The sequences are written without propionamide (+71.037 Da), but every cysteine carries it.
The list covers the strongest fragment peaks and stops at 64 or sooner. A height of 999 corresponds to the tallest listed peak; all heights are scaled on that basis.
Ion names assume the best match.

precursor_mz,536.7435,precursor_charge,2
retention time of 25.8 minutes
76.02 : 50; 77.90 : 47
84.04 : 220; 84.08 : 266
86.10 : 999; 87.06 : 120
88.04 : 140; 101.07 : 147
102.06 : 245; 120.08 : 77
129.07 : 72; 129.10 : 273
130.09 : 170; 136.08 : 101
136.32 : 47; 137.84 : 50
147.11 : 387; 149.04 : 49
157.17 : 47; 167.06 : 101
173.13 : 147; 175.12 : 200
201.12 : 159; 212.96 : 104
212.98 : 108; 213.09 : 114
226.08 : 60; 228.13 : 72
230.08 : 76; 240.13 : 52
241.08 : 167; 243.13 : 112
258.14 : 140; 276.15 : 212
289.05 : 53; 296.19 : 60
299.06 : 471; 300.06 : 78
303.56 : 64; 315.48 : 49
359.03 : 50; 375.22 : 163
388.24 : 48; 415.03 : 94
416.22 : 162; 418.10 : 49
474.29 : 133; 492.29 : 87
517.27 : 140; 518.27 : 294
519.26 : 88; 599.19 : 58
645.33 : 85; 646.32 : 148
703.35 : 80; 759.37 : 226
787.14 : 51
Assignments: y1+ at 147.11, y2+ at 276.15, y3+ at 375.22, y4+ at 474.29, y6+ at 703.35, b2+ at 241.08, b5+ at 599.19, y1-H2O+ at 129.10, y1-NH3+ at 130.09, y2-H2O+ at 258.14, a1+ at 84.04, a2+ at 213.09, Imm-K-NH3 at 84.08, Imm-N at 87.06, Imm-D at 88.04, Imm-Q at 101.07, Imm-E at 102.06
Likeliest peptide: [-17.0265]-QEENDVVEK
Confidence: near certain, 99%
Lower-ranked matches: none
Modifications: cyclisation to pyroglutamate on the N-terminus | Monoisotopic mass: 1071.4720 Da | Intensity explained: 38% | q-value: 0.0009 | Organism: Bos taurus | Residues the ladder does not order: Q1-E2, N4-D5

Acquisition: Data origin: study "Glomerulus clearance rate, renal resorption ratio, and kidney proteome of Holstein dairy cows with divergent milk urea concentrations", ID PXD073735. Sample: Bos taurus. Recorded for this sample: strain: German Holstein; material: kidney cortex and medulla; medium: total mixed ration, 15% crude protein. Digestion: trypsin. MS/MS acquired on Q Exactive HF.